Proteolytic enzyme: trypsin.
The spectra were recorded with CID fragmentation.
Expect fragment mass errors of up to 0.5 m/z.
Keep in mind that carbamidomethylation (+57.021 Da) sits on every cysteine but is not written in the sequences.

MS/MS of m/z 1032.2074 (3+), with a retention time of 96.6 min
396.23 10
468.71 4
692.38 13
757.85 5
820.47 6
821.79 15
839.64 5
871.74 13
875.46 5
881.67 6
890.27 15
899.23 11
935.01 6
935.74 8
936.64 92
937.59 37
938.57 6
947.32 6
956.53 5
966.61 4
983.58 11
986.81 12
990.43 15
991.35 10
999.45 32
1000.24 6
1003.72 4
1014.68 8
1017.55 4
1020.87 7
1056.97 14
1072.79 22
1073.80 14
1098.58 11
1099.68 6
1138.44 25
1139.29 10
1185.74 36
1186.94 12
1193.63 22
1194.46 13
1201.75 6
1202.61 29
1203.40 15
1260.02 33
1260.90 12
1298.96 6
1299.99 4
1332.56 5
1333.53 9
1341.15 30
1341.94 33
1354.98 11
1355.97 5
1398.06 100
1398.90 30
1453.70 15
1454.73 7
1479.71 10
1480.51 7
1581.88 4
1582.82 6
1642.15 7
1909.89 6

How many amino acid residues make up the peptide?
27 amino acid residues.

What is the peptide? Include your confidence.
HYLYDQYDQQVGANTIIK[+8.0142]PGLQASVVR[+10.0083], very strong, 99%

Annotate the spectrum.
| m/z | ion |
|---|---|
| 1398.06 | y25²⁺ |
| 936.64 | y9 |
| 937.59 | y9 iso1 |
| 1185.74 | y11 |
| 1260.02 | y23²⁺ |
| 999.45 | y19²⁺ |
| 1341.15 | y24²⁺ |
| 1202.61 | y22²⁺ |
| 1138.44 | y21²⁺ |
| 1072.79 | y10 |
| 1453.70 | b11 |
| 890.27 | b15-H2O²⁺ or b15-NH3²⁺ |
| 821.79 | y16²⁺ |
| 1056.97 | y20²⁺ |
| 1073.80 | y10 iso1 |
| 692.38 | b5 |
| 986.81 | y26³⁺ |
| 1098.58 | b8 |
| 899.23 | b15²⁺ |
| 983.58 | b7 |
| 1479.71 | y26²⁺ |
| 396.23 | b3-H2O |
| 1642.15 | y16 |
| 1454.73 | b11 iso1 |
| 820.47 | b6 |
| 1099.68 | b8 iso1 |
| 935.01 | y18²⁺ |
| 1909.89 | b16 |
| 1298.96 | y12 |
| 839.64 | y8 |
| 757.85 | y14²⁺ |
| 1581.88 | b13 |
| 1299.99 | y12 iso1 |
| 966.61 | b7-NH3 |

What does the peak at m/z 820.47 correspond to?
For m/z 820.47, the assignment is b6: the first 6 residues (HYLYDQ), charge 1+.